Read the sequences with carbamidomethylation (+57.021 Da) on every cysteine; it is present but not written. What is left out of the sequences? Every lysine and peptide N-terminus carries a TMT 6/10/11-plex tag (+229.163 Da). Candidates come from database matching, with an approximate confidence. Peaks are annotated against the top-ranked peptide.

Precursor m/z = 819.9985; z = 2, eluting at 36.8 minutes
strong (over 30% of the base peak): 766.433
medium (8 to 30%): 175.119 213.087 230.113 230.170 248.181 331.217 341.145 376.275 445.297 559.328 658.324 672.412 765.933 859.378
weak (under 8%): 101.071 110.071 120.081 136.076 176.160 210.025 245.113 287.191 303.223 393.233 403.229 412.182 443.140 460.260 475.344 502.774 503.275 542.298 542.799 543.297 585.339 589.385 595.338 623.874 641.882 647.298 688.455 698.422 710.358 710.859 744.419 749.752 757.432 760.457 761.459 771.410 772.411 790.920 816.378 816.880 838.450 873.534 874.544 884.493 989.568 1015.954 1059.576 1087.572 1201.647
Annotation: 376.275 -> y1 +K; 475.344 -> y2 +V; 589.385 -> y3 +N; 688.455 -> y4 +V; 393.233 -> b1 +Y; 838.450 -> b6; 136.076 -> imm Y; 230.170 -> intact tag
Assignment: YTTATAIVNVK
ID confidence: good
PTMs: only the fixed ones
Precursor error: +4.1 ppm
Observed mass: 1637.982 Da
Cleavage: one end was not made by the enzyme
Order taken from the database: T2-A6

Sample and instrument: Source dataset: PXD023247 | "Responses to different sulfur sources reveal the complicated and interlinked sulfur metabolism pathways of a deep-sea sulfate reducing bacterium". This sample is of Oceanidesulfovibrio marinus origin. Experimental condition: run type: fraction series; strain: CS1; material: cells. The proteins were cleaved with trypsin. These are HCD spectra acquired on Q Exactive Plus.